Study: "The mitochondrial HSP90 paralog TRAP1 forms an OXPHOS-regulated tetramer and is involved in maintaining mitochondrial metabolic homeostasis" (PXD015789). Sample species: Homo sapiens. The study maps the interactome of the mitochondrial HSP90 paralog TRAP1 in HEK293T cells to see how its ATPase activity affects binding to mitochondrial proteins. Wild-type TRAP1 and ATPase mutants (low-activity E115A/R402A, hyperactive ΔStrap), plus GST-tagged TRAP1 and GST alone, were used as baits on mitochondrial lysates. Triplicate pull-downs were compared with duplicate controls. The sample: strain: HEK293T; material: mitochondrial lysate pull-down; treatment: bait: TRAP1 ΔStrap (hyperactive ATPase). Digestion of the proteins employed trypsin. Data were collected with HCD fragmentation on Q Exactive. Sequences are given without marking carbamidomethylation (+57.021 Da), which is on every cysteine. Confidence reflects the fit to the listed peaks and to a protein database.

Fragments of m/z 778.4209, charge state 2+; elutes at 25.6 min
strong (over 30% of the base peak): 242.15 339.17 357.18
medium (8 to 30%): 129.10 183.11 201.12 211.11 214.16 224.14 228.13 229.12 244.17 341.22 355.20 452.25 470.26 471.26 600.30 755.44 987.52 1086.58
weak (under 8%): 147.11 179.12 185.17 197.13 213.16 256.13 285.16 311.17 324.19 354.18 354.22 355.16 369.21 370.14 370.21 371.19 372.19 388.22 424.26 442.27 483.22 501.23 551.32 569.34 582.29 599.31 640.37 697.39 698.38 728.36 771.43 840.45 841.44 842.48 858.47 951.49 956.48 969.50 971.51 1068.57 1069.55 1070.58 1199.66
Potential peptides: {"(+42.01)-AKDLELEGALQQAK": "30%", "(+42.01)-AKLDELEGALQQAK": "10%"}
The order of two neighbouring residues is in doubt.
Annotated peaks for the first candidate:
* 242.15 = b2
* 357.18 = b3
* 339.17 = b3-H2O
* 470.26 = b4
* 201.12 = y2-NH3
* 452.25 = b4-H2O
* 129.10 = y1-H2O
* 224.14 = b2-H2O
* 229.12 = internal-DL
* 214.16 = a2
* 1086.58 = y10
* 371.19 = internal-LEGA
* 582.29 = b5-NH3
* 147.11 = y1
* 841.44 = b7
* 599.31 = b5
* 698.38 = y7-NH3
* 1069.55 = y10-NH3
* 951.49 = b9-H2O
* 370.21 = internal-LQQ
* 442.27 = a4
* 1199.66 = y11
* 969.50 = b9
* 1068.57 = y10-H2O